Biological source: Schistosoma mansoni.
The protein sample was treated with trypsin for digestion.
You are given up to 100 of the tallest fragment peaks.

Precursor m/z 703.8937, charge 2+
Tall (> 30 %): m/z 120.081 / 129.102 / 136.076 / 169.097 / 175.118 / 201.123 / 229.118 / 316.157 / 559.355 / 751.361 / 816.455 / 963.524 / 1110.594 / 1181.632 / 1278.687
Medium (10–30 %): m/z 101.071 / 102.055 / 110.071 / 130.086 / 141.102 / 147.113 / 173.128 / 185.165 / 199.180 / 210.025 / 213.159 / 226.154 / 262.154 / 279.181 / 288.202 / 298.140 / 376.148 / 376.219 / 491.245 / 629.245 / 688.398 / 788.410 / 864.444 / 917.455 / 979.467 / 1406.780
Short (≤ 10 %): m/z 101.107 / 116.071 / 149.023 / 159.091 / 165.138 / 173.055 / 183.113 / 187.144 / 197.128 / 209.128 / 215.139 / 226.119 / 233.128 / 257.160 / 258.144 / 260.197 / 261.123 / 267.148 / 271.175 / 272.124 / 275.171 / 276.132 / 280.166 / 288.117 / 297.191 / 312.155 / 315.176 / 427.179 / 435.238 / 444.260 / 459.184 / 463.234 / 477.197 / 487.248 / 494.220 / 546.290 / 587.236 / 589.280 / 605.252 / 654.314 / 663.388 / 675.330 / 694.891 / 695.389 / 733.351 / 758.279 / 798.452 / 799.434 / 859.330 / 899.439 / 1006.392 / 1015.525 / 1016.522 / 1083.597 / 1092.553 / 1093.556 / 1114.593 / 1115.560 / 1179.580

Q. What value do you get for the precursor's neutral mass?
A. 1405.773 Da; that is (m/z − 1.00728) times 2.

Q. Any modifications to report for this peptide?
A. Negative.

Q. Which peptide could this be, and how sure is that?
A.
- KPAFFQEGTILR (prob. 0.99)

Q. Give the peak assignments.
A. y1 (175.118), y2 (288.202), y5 (559.355), y6 (688.398), y7 (816.455), y8 (963.524), y9 (1110.594), y10 (1181.632), y11 (1278.687), b2 (226.154), b3 (297.191), b4 (444.260), y2-NH3 (271.175), y7-H2O (798.452), y7-NH3 (799.434), y9-NH3 (1093.556), b2-NH3 (209.128), b3-H2O (279.181), b3-NH3 (280.166), a1 (101.107), precursor-H2O++ (694.891), precursor (1406.780), int. EGT (288.117), int. PAFF (463.234), Q immonium (101.071), E immonium (102.055), F immonium (120.081)

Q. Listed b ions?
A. b2, b3 and b4.